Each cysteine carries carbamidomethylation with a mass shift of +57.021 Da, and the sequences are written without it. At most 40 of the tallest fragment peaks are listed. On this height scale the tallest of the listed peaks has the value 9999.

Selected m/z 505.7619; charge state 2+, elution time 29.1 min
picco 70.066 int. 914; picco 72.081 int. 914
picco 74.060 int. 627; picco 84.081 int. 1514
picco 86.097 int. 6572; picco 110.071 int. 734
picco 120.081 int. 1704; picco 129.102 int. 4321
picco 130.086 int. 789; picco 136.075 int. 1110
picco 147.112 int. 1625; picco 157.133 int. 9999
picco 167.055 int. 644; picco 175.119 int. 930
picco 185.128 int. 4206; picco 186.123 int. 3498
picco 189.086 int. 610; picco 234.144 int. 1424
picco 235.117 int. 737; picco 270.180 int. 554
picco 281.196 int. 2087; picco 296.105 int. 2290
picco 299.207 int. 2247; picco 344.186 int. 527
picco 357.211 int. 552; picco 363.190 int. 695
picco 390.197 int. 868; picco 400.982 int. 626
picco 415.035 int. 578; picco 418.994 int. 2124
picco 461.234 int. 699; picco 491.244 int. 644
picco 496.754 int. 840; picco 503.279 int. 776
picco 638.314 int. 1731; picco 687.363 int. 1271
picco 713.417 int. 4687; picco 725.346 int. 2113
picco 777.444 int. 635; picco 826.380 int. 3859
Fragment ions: T immonium = 74.060; K-17 immonium = 84.081; L/I immonium = 86.097; F immonium = 120.081; y1-18 = 129.102; y1-17 = 130.086; y1 = 147.112; a2 = 157.133; b2 = 185.128; int. TS = 189.086; y2 = 234.144; y3 = 363.190; y8-18^2+ = 461.234; y4 = 491.244; precursor-18^2+ = 496.754; y5 = 638.314; y6 = 725.346
Interpretation: ALTSFQESK
Posterior probability: 99%
Other possibilities: -
Modified residues: none
Molecular formula: C44H71N11O16
Mass error: +1.2 ppm
Bonds covered: 7 of 8
From protein: Aminopeptidase N (A0A7M7QIJ2)
Order not fixed by the main ion series: A1-L2
Apparently also in the isolation window: GKLPIINEK, 2+, precursor 506.31. Ions: b2 = 186.123; b3 = 299.207; y3 = 390.197; y4 = 503.279; y6 = 713.417

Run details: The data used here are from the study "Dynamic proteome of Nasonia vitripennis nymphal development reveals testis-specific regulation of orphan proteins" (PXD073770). Material from Nasonia vitripennis was analysed. The sample was digested using trypsin. What were the spectra measured on? Q Exactive HF.